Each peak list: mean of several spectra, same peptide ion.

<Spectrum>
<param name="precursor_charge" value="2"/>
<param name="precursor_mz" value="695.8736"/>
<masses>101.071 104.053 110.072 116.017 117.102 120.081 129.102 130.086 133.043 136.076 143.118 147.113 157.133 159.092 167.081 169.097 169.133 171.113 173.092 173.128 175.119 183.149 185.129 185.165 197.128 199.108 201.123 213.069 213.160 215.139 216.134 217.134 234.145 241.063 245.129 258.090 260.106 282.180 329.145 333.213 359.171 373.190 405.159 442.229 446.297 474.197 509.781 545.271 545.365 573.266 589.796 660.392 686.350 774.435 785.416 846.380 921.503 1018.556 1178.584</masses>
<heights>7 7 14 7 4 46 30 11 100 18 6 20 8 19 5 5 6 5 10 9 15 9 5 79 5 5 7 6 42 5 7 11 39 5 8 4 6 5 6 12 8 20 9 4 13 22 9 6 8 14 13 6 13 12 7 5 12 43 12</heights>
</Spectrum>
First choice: LVC(cam)PFNDVLVSK
Conf.: near certain, 99%
Modifications: carbamidomethylation on C3; From protein: Glycine cleavage system transcriptional activator (gcvA, P0A9F6)
Ion assignments: 133.043 imm(C(cam)); 185.165 a2; 120.081 imm(F); 1018.556 y9; 213.160 b2; 234.145 y2; 129.102 y1-18; 474.197 PFND internal; 373.190 b3; 147.113 y1; 573.266 PFNDV internal; 589.796 y10(2+); 446.297 y4; 686.350 PFNDVL internal; 774.435 y7; 921.503 y8; 333.213 y3; 1178.584 y10; 130.086 y1-17; 217.134 PF-28 internal; 509.781 y9(2+); 405.159 C(cam)PF internal; 545.365 y5; 359.171 PFN internal; 245.129 PF internal; 216.134 y2-18; 329.145 NDV internal; 260.106 VC(cam) internal; 660.392 y6; 846.380 b7; 442.229 NDVL internal; 258.090 C(cam)P internal

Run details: Source species: Escherichia coli. The method of fragmentation was HCD.